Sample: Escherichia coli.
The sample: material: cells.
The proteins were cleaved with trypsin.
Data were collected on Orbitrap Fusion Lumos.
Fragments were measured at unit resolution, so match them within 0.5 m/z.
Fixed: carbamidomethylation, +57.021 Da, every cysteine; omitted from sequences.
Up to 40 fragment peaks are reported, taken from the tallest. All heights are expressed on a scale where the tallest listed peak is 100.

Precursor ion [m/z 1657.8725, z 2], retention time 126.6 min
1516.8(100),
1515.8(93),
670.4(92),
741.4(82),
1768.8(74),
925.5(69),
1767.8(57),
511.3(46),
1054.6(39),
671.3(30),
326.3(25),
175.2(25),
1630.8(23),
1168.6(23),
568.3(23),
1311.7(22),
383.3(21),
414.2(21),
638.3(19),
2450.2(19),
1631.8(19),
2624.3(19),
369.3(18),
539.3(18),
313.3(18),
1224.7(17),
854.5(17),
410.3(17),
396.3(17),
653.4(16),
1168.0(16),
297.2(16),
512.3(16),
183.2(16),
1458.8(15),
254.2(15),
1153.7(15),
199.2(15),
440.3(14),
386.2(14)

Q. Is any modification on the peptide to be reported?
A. Modifications to report: none.

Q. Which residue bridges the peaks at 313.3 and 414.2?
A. Taking the difference yields 100.9, in agreement with threonine (T), residue mass 101.0.

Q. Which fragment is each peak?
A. 175.2 (y1); 199.2 (b2); 313.3 (b3); 386.2 (a4); 396.3 (b4-H2O); 414.2 (b4); 638.3 (b7-NH3); 653.4 (y6-NH3); 670.4 (y6); 671.3 (y6 M+1); 741.4 (y7); 854.5 (y8); 925.5 (y9); 1054.6 (y10); 1153.7 (y11); 1168.6 (y23^2+); 1224.7 (y12); 1311.7 (y13); 1458.8 (y14); 1515.8 (y15); 1516.8 (y15 M+1); 1630.8 (y16); 1631.8 (y16 M+1); 1767.8 (y17); 1768.8 (y17 M+1); 2450.2 (y24)

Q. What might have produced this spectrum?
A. VVNTLGAPIDGKGPLDHDGFSAVEAIAPGVIER (confidence 0.99)

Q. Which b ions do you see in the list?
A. b2, b3 and b4.

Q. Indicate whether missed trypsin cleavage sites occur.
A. missed=1; after K12.

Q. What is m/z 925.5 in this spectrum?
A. Peak m/z 925.5 -> y9: the last 9 residues (AIAPGVIER), charge 1+.